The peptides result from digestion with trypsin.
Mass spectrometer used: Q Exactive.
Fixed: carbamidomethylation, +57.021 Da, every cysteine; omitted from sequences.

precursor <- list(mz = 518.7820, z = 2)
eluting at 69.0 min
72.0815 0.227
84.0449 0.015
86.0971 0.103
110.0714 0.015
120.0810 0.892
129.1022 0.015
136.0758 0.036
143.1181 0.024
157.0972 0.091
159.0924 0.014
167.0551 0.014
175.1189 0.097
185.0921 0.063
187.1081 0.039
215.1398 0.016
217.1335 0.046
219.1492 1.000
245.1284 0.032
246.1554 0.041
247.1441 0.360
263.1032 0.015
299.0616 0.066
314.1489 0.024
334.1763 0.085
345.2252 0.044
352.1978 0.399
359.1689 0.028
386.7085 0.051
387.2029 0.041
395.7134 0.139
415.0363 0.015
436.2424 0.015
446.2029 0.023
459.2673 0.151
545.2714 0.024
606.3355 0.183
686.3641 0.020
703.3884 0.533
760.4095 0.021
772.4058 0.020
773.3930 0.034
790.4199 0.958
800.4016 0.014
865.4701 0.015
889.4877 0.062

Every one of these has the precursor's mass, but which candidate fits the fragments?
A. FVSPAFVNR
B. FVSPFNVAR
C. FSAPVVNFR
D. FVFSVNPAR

FVSPFNVAR, choice B.

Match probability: 0.99
Peak identities: 72.0815 -> Imm-V; 120.0810 -> Imm-F; 157.0972 -> SP-CO internal; 175.1189 -> y1+; 185.0921 -> SP internal; 187.1081 -> VS internal; 217.1335 -> PF-CO internal; 219.1492 -> a2+; 245.1284 -> PF internal; 246.1554 -> y2+; 247.1441 -> b2+; 334.1763 -> b3+; 345.2252 -> y3+; 352.1978 -> y6++; 359.1689 -> PFN internal; 386.7085 -> y7-H2O++; 387.2029 -> y7-NH3++; 395.7134 -> y7++; 436.2424 -> y8-H2O++; 446.2029 -> SPFN internal; 459.2673 -> y4+; 606.3355 -> y5+; 686.3641 -> y6-NH3+; 703.3884 -> y6+; 772.4058 -> y7-H2O+; 773.3930 -> b7-H2O+; 790.4199 -> y7+; 889.4877 -> y8+